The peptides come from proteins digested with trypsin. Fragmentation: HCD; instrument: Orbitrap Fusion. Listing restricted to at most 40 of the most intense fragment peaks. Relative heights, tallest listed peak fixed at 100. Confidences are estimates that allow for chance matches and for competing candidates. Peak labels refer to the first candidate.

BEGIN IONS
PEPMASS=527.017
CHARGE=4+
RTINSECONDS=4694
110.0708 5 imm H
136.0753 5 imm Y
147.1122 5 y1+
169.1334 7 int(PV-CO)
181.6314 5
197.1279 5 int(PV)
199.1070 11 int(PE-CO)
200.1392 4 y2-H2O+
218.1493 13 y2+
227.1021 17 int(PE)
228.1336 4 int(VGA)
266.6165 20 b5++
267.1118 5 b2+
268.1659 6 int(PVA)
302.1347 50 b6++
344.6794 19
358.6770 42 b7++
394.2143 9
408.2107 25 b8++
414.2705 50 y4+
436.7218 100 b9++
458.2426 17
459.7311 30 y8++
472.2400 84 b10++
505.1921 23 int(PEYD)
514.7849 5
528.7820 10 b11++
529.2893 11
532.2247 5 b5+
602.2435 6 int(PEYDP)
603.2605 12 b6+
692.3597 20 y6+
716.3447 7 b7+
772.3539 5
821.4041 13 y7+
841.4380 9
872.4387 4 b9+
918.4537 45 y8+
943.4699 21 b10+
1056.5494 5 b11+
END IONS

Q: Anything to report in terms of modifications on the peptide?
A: None.

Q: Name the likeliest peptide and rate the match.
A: {"HEAGHALVGALMPEYDPVAK": 0.99}